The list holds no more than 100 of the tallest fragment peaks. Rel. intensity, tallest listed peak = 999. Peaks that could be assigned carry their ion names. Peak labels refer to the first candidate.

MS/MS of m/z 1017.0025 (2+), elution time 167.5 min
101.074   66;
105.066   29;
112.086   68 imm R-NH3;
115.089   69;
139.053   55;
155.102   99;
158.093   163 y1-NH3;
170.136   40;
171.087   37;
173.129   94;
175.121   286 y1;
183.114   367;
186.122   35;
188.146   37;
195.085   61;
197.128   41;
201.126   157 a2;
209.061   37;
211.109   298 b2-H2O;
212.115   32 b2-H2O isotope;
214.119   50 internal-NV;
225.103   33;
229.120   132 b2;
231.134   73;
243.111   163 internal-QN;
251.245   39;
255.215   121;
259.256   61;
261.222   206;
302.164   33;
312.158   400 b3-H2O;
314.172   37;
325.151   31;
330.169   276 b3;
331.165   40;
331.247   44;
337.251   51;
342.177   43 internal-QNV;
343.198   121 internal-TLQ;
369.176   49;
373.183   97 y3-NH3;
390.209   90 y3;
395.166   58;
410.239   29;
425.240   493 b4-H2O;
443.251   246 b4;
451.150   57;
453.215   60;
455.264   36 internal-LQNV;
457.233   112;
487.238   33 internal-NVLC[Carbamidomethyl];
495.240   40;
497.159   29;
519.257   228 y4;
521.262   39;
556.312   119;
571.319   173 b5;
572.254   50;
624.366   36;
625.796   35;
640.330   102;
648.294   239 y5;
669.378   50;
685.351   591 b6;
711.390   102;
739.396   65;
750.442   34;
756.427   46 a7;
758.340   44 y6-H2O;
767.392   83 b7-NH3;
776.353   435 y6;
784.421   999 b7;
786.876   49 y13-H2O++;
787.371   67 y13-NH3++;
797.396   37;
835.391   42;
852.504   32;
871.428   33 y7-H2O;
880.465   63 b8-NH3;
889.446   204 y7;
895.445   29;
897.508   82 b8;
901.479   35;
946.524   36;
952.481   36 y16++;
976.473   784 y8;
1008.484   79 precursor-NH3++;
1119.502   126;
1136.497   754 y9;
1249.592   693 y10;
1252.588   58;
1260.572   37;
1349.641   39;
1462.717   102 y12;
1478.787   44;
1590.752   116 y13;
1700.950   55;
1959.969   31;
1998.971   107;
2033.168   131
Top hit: [Acetyl]-SVTLQNVLC[Carbamidomethyl]SLQEEQSR
Est. probability: 99%
Not ruled out: none
Mods: acetylation on the N-terminus and carbamidomethylation on C9 | Formula: C83H141N25O32S | Calculated monoisotopic mass: 2031.9895 Da | Bond coverage: 15 of 16 | Protein's organism: Cricetulus griseus | Residues the ladder does not order: Q15-S16

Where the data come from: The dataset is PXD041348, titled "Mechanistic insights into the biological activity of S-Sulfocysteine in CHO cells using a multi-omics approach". The sample analysed here came from Cricetulus griseus. Recorded for this sample: run type: fraction series; strain: CHO-K1 GS; material: cells; extract: tryptic peptides, high pH reversed-phase fraction; fraction: fraction 2. Digestion of the proteins employed trypsin. Data acquired on timsTOF Pro.